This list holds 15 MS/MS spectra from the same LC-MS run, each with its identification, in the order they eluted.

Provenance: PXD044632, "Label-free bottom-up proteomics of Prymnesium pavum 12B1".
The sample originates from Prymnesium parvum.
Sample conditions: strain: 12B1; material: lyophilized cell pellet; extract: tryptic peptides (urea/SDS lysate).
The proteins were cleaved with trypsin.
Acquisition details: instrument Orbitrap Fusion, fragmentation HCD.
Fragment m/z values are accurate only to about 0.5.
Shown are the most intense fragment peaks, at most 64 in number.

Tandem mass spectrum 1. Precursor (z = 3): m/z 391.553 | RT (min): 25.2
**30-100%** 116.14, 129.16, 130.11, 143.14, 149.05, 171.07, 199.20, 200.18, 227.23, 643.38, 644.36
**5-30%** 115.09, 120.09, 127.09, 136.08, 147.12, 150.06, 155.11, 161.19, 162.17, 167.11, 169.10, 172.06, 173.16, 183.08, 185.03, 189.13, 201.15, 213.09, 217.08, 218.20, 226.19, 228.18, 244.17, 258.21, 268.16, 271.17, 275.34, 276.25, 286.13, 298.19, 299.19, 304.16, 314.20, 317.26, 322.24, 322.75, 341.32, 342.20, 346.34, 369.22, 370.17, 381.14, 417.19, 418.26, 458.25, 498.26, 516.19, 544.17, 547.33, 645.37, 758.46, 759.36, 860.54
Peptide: LLSTDPEAAKK - 0.99
Mods: none
Formula: C51H89N13O18
Protein: Beta-adaptin appendage C-terminal subdomain domain-containing protein (AB1Y20_007749, A0AB34IUV0)
Measured neutral mass: 1171.637 Da
Fragment ions: 129.16: y1-H2O; 199.20: a2; 227.23: b2; 643.38: y6; 147.12: y1; 417.19: y4; 286.13: a3; 275.34: y2; 322.24: y6^2; 758.46: y7; 346.34: y3; 183.08: y5^3; 258.21: y2-NH3

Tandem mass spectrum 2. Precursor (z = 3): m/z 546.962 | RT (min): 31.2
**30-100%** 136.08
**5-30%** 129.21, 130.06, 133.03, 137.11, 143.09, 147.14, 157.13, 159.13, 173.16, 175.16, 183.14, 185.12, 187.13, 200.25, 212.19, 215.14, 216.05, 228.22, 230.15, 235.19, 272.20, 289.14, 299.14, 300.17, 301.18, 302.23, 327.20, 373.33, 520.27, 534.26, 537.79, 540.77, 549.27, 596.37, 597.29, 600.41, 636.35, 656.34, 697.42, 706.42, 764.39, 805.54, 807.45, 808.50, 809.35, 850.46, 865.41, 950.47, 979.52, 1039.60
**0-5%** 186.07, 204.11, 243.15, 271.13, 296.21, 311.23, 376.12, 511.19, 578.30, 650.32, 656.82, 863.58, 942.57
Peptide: KVEGSVPHSLAQASTK - 0.90
Mods: none
Formula: C70H119N21O24
Protein: ER membrane protein complex subunit 1 (AB1Y20_022918, A0AB34JDH1)
Measured neutral mass: 1637.864 Da
Fragment ions: 129.21: y1-H2O; 1039.60: y10; 805.54: y8; 147.14: y1; 230.15: y2-H2O; 706.42: y14^2; 534.26: y5; 697.42: b7; 600.41: b6; 520.27: y10^2; 200.25: a2; 228.22: b2; 942.57: y9

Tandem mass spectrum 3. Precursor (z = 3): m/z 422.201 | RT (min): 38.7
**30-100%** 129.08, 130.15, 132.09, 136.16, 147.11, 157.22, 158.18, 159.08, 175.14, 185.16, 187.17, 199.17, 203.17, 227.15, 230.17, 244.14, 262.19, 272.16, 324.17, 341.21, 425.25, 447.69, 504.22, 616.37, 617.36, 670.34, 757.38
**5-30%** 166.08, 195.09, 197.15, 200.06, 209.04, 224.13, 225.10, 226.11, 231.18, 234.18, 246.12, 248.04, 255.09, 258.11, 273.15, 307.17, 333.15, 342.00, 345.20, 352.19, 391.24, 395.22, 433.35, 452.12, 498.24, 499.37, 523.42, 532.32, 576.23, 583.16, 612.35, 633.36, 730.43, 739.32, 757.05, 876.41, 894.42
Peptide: LAWHSSGTYDK - 0.99
Mods: none
Formula: C57H81N15O18
Protein: Cytochrome c peroxidase, mitochondrial (AB1Y20_011687, A0AB34IJ87)
Measured neutral mass: 1263.581 Da
Fragment ions: 136.16: immonium Y; 147.11: y1; 157.22: a2; 262.19: y2; 757.38: y7; 159.08: immonium W; 447.69: y8^2; 185.16: b2; 425.25: y3; 670.34: y6; 894.42: y8; 739.32: b7 or y7-H2O; 576.23: y10^2; 876.41: y8-H2O; 583.16: y5

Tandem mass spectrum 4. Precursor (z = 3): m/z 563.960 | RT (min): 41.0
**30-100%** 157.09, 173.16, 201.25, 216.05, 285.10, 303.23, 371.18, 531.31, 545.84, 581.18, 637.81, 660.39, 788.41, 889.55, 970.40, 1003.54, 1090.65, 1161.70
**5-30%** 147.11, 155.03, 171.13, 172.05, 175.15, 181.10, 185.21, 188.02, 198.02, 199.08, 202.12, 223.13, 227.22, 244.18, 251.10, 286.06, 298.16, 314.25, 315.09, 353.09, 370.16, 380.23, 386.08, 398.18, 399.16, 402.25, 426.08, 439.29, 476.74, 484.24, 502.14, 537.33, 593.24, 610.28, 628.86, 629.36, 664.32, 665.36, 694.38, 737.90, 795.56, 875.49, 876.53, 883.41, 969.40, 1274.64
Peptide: TNSLLASNTQEEVRK - 0.95
Mods: none
Formula: C69H120N22O27
Protein: UspA domain-containing protein (AB1Y20_006659, A0AB34IYE3)
Measured neutral mass: 1688.858 Da
Fragment ions: 216.05: b2; 303.23: y2; 637.81: y11^2; 1090.65: y9; 1161.70: y10; 660.39: y5; 285.10: b3-H2O; 581.18: y10^2; 545.84: y9^2; 788.41: y6; 889.55: y7; 531.31: y4; 1003.54: y8; 199.08: b2-NH3; 737.90: y13^2; 147.11: y1; 402.25: y3; 628.86: y11-H2O^2; 399.16: b4-NH3; 398.18: b4-H2O; 694.38: y12^2 or b13^2; 1274.64: y11; 198.02: b2-H2O; 502.14: y8^2

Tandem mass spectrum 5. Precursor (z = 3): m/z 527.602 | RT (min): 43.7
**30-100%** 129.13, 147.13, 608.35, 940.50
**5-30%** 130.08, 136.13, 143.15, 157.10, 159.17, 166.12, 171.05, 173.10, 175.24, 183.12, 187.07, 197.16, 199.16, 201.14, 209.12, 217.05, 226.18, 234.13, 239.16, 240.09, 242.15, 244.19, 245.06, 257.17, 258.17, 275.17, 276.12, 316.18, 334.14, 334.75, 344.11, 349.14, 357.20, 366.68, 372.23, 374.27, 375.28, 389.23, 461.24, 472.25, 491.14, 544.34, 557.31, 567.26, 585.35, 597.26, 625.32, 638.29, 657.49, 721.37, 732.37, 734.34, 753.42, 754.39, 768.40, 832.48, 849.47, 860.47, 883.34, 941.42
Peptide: LKDEVM[Oxidation]QIM[Oxidation]SVQK - 0.99
Mods: oxidation on M6 and oxidation on M9
Formula: C66H117N17O23S2
Protein: Small ribosomal subunit protein uS5 (AB1Y20_004069, A0AB34J8R8)
Measured neutral mass: 1579.784 Da
Fragment ions: 129.13: y1-H2O; 608.35: y5; 147.13: y1; 585.35: b5; 860.47: b7; 258.17: y2-NH3; 461.24: y4; 721.37: y6; 732.37: b6; 275.17: y2; 832.48: y7-NH3 or a7; 242.15: b2; 257.17: y2-H2O; 849.47: y7; 357.20: b3; 557.31: a5; 734.34: y12^2; 374.27: y3; 366.68: b6^2; 567.26: b5-H2O

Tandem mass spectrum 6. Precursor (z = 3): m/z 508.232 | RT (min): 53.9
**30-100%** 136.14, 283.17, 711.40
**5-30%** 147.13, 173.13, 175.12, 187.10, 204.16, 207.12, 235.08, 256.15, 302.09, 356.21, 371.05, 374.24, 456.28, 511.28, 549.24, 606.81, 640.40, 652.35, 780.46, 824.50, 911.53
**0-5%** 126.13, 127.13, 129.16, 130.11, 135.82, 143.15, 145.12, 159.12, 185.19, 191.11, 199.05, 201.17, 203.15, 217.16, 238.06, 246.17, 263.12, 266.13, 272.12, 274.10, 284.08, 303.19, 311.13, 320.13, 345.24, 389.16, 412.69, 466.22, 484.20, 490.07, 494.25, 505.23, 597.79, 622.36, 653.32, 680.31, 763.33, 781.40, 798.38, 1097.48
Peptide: YFDGESLAEHQAR - 0.99
Mods: none
Formula: C66H95N19O23
Protein: Cytochrome b-c1 complex subunit Rieske, mitochondrial (AB1Y20_000785, A0AB34KBF1)
Measured neutral mass: 1521.674 Da
Fragment ions: 136.14: immonium Y; 711.40: y6; 283.17: a2; 640.40: y5; 511.28: y4; 911.53: y8; 175.12: y1; 824.50: y7; 374.24: y3; 606.81: y11^2; 549.24: y10^2; 456.28: y8^2; 256.15: y4^2; 246.17: y2; 311.13: b2; 680.31: y12^2; 412.69: y7^2; 494.25: y4-NH3; 1097.48: y10

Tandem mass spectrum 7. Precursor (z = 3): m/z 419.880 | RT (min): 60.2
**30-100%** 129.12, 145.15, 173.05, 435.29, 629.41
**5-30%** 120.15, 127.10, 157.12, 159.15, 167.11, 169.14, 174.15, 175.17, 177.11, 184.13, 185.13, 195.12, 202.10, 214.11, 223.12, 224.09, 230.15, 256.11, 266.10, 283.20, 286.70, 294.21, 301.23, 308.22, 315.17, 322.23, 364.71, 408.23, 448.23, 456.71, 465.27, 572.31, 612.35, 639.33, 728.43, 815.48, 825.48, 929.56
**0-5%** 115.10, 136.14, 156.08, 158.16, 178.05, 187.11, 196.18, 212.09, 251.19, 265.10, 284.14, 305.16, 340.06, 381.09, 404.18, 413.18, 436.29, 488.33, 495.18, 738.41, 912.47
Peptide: DGGVNSVGHIFR - 0.99
Mods: none
Formula: C54H84N18O17
Protein: Amine oxidase (AB1Y20_022951, A0AB34JET0)
Measured neutral mass: 1256.618 Da
Fragment ions: 629.41: y5; 173.05: b2; 435.29: y3; 145.15: a2; 230.15: b3; 728.43: y6; 322.23: y2; 175.17: y1; 815.48: y7; 315.17: b7^2 or y5^2; 572.31: y4 or y11^2; 202.10: a3; 157.12: y1-H2O; 286.70: y4^2; 929.56: y8; 408.23: y7^2; 120.15: immonium F; 301.23: a4; 465.27: y8^2; 364.71: y6^2; 305.16: y2-NH3; 212.09: b3-H2O; 912.47: y8-NH3; 436.29: y3 isotope

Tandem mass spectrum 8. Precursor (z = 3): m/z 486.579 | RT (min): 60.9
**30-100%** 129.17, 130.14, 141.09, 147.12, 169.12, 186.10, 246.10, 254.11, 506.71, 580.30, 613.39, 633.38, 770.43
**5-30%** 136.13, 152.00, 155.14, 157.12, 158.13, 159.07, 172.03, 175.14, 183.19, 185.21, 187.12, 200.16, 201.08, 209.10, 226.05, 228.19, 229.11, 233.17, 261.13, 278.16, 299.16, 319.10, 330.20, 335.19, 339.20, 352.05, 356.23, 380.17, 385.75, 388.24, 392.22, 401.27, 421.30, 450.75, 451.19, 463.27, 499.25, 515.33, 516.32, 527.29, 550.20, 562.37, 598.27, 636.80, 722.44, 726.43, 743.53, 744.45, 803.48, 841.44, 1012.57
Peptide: ANLFGNAHAVAGGMK - 0.99
Mods: none
Formula: C63H100N20O18S
Protein: Uncharacterized protein (AB1Y20_019981, A0AB34JTT7)
Measured neutral mass: 1456.715 Da
Fragment ions: 186.10: b2; 633.38: y7; 506.71: y11^2; 147.12: y1; 169.12: b2-NH3; 580.30: y12^2; 770.43: y8; 129.17: y1-H2O; 562.37: y6; 463.27: y5; 392.22: y4; 385.75: y8^2; 1012.57: y11; 158.13: a2; 841.44: y9; 299.16: b3; 421.30: y9^2; 335.19: y3; 278.16: y2; 636.80: y13^2; 261.13: y2-NH3

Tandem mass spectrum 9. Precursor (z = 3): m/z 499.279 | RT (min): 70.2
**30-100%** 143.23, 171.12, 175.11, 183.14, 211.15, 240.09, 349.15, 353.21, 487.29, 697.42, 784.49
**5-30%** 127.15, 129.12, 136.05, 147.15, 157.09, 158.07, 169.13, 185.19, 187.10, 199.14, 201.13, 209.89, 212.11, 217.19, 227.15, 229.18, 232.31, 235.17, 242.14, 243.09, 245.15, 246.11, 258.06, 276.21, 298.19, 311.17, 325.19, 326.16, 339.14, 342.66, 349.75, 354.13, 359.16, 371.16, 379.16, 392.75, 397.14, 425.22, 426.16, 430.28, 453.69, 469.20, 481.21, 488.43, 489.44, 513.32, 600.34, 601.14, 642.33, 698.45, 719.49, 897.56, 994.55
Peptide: EQLMPISPSLKPR - 0.99
Mods: none
Formula: C66H114N18O19S
Protein: Serine/threonine protein phosphatase 2A regulatory subunit (AB1Y20_015384, A0AB34K0Q9)
Measured neutral mass: 1494.815 Da
Fragment ions: 697.42: y6; 784.49: y7; 353.21: b3-H2O; 349.15: y6^2; 240.09: b2-H2O; 175.11: y1; 600.34: y5; 698.45: y6 isotope; 392.75: y7^2; 897.56: y8; 157.09: y1-H2O; 258.06: b2; 371.16: b3; 513.32: y4; 994.55: y9

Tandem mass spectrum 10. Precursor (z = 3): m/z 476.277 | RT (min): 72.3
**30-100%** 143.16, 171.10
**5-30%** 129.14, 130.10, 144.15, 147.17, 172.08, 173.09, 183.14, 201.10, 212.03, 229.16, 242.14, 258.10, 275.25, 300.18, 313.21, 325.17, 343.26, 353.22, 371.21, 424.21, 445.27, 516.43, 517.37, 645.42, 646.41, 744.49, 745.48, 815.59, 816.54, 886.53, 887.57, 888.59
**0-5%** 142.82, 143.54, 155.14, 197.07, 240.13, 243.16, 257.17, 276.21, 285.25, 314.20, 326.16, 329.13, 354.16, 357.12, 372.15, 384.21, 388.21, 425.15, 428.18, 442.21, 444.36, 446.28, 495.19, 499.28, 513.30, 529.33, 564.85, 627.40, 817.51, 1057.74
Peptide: AVEAGLAAVEAGIKK - 0.99
Mods: none
Formula: C63H111N17O20
Protein: GS catalytic domain-containing protein (AB1Y20_014018, A0AB34II45)
Measured neutral mass: 1425.809 Da
Fragment ions: 143.16: a2; 171.10: b2; 129.14: y1-H2O; 886.53: y9; 815.59: y8; 275.25: y2; 516.43: y5; 645.42: y6; 744.49: y7; 445.27: y4; 300.18: b3; 343.26: a4; 371.21: b4; 147.17: y1; 513.30: a6; 428.18: b5; 446.28: y4 isotope; 627.40: y6-H2O

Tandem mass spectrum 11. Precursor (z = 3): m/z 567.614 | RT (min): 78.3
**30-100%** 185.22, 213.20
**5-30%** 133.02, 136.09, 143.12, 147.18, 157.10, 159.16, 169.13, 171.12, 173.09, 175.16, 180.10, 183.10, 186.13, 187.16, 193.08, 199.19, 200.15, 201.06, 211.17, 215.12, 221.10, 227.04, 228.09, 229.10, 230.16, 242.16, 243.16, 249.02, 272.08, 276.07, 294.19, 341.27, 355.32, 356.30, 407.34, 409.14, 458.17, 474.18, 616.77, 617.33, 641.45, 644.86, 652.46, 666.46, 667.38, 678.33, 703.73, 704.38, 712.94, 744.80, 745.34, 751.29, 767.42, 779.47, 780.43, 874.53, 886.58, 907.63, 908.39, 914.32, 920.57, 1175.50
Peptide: LVEALC[Carbamidomethyl]AEHGVDLM[Oxidation]K - 0.99
Mods: carbamidomethylation on C6 and oxidation on M14
Formula: C72H121N19O24S2
Protein: 40S ribosomal protein S12 (AB1Y20_003893, A0AB34J5X5)
Measured neutral mass: 1699.820 Da
Fragment ions: 185.22: a2; 213.20: b2; 147.18: y1; 407.34: y3; 294.19: y2; 744.80: y13^2; 644.86: y11^2; 1175.50: y10; 704.38: b13^2; 678.33: y6; 886.58: b8

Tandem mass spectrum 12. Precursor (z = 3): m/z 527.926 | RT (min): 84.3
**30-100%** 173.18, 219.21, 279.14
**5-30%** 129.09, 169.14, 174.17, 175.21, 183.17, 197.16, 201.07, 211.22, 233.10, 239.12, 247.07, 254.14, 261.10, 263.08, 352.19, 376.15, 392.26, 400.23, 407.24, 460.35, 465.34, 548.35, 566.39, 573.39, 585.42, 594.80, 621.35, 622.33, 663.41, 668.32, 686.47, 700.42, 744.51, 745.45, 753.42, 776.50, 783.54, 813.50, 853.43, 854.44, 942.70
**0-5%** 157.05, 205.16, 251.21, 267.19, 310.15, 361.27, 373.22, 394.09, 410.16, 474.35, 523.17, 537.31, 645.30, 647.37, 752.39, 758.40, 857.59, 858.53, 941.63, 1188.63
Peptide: VFFDMEIDGKPAGR - 0.99
Mods: none
Formula: C71H108N18O21S
Protein: Peptidyl-prolyl cis-trans isomerase (AB1Y20_005971, A0AB34J0D2)
Measured neutral mass: 1580.756 Da
Fragment ions: 219.21: a2; 700.42: y7; 400.23: y4; 585.42: y6; 813.50: y8; 247.07: b2; 622.33: b5-H2O; 668.32: y12^2; 175.21: y1; 594.80: y11^2; 407.24: y8^2; 537.31: y10^2; 157.05: y1-H2O; 1188.63: y11

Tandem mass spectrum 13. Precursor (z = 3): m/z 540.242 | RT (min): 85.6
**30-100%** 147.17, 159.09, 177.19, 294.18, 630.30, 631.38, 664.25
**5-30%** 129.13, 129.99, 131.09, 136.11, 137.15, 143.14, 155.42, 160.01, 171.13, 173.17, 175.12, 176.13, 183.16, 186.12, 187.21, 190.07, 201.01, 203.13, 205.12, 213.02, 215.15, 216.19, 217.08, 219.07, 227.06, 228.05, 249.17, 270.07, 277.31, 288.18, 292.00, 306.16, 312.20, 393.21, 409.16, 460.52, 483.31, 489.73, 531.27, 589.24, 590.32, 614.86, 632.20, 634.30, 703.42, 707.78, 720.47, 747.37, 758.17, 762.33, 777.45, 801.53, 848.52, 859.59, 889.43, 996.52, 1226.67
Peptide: VSGFTMHTFSDDFK - 0.99
Mods: none
Formula: C73H103N17O23S
Protein: Calcineurin-like phosphoesterase domain-containing protein (AB1Y20_004849, A0AB34IYN6)
Measured neutral mass: 1617.704 Da
Fragment ions: 159.09: a2; 294.18: y2; 147.17: y1; 129.13: y1-H2O; 205.12: y3^2; 187.21: b2; 996.52: y8; 409.16: y3; 859.59: y7; 614.86: y10^2; 306.16: y5^2

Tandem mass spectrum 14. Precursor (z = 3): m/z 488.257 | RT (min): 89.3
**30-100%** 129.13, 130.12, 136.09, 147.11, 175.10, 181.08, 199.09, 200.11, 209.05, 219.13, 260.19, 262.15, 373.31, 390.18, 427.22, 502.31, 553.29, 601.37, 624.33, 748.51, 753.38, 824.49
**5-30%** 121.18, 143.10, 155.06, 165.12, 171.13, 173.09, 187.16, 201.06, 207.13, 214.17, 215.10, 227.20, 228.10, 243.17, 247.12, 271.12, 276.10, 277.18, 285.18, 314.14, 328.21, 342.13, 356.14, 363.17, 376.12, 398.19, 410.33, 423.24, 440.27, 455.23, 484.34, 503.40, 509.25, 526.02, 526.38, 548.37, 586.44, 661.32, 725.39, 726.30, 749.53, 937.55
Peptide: GAAVNLLAEAYQSR - 0.99
Mods: none
Formula: C63H103N19O21
Protein: Mg-protoporphyrin IX chelatase (AB1Y20_000090, A0AB34K4W5)
Measured neutral mass: 1461.749 Da
Fragment ions: 824.49: y7; 553.29: y4; 624.33: y5; 136.09: immonium Y; 601.37: b12^2; 753.38: y6; 129.13: b2; 390.18: y3; 175.10: y1; 262.15: y2; 509.25: b6-NH3; 937.55: y8; 277.18: y4^2; 526.02: y9^2

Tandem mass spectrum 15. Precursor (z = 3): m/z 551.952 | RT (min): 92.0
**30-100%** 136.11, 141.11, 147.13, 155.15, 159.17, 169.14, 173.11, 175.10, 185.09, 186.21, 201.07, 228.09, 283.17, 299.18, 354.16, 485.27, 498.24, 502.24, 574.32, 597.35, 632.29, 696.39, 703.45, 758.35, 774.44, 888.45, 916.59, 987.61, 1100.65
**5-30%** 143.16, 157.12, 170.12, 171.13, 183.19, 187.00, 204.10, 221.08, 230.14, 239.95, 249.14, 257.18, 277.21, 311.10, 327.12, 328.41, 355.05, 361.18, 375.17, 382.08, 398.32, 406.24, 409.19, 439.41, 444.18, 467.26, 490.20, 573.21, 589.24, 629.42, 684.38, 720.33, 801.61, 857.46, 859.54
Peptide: AEPANALAGYVVHWR - 0.99
Mods: none
Formula: C76H112N22O20
Protein: Cytochrome b561 domain-containing protein (AB1Y20_010067, A0AB34K2Y7)
Measured neutral mass: 1652.834 Da
Fragment ions: 159.17: immonium W; 916.59: y7; 498.24: y3; 987.61: y8; 173.11: a2; 136.11: immonium Y; 201.07: b2; 597.35: y4; 696.39: y5; 175.10: y1; 1100.65: y9; 299.18: y4^2; 859.54: y6; 183.19: b2-H2O; 157.12: y1-H2O; 398.32: b9^2; 361.18: y2